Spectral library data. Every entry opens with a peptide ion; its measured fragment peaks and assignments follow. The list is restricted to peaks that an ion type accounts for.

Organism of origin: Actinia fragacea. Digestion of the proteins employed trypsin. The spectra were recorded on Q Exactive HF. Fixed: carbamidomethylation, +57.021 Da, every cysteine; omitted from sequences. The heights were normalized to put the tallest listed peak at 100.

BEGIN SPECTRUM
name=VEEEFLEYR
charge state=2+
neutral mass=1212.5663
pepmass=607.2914
   mass/charge             RA     Annotation
============================================
       102.055             29     immonium E
       120.080             52     immonium F
       136.075             27     immonium Y
       158.091              6        y_1-NH3
       175.118             21            y_1
       201.122             97            a_2
       215.138             10     int. LE-CO
       229.117             68            b_2
       231.096             11     int. EE-CO
       233.164              7     int. FL-CO
       241.080             24    int. EE-H2O
       243.133              7        int. LE
       259.091             18        int. EE
       261.158              5        int. FL
       321.153              6        y_2-NH3
       338.180             38            y_2
       358.159              8            b_3
       467.222             28            y_3
       580.306             26            y_4
       727.372             45            y_5
       838.409              4        y_6-H2O
       856.414             37            y_6
       967.441             15        y_7-H2O
       985.456            100            y_7
      1096.491             10        y_8-H2O
      1114.497             31            y_8
END SPECTRUM
Chance of being right: 99%